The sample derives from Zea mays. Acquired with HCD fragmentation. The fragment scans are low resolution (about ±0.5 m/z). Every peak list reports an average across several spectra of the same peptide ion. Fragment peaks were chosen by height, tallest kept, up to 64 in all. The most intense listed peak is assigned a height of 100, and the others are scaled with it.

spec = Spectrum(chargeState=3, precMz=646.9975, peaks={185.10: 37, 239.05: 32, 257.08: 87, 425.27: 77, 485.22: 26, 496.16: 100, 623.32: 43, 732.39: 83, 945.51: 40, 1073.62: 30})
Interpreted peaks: 732.39 y7; 945.51 y10 +AAA; 1073.62 y11 +Q; 257.08 b2 +QQ; 239.05 b2-H2O; 496.16 b4-NH3; 623.32 b5-H2O; 485.22 a4
Plausible peptides:
1. QQQQQPQQAAAAATGVWK (weak)